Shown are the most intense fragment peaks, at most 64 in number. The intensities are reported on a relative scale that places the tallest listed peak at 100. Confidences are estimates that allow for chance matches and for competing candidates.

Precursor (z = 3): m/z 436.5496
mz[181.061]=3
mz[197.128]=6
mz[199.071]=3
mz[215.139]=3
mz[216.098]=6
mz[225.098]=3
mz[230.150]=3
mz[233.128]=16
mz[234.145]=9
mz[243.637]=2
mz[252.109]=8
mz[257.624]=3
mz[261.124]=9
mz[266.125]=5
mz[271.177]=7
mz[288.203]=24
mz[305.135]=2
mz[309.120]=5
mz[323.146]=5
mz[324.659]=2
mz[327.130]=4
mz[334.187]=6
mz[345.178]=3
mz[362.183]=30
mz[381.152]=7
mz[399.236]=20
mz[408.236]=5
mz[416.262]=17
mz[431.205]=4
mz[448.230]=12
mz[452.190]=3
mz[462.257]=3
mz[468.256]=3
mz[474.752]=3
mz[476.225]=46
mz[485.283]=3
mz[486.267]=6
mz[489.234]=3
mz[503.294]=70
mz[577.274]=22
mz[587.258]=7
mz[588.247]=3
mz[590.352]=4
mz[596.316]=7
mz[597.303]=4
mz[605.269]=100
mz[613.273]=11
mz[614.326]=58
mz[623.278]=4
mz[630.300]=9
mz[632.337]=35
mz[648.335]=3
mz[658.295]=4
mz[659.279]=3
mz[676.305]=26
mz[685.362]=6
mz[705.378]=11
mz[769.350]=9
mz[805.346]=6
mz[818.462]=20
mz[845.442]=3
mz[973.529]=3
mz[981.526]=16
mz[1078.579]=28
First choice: (pyro)-EIHNEAESQLR
Assignment confidence: likely
Precursor neutral mass: 1306.627 Da
Peak identities:
ion	m/z
y2	288.20
y3	416.26
y4	503.29
y5	632.34
b3	362.18
b4	476.23
b5	605.27
b6	676.31
b7	805.35
y2-NH3	271.18
y3-NH3	399.24
y4-H2O	485.28
y4-NH3	486.27
y4-NH3²⁺	243.64
y5-H2O	614.33
y6-H2O	685.36
b5-H2O	587.26
b5-NH3	588.25
b6-H2O	658.30
b6-NH3	659.28
a2	197.13
a3	334.19
a4	448.23
a5	577.27
internal SQ	216.10
internal HN	252.11
internal HNE	381.15
internal HNEA	452.19

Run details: Species sampled: Saccharomyces cerevisiae. The sample: material: affinity pull-down eluate. The protease used was trypsin. Source instrument: Orbitrap Fusion Lumos. Note that fragments of known charge are reported as if singly charged.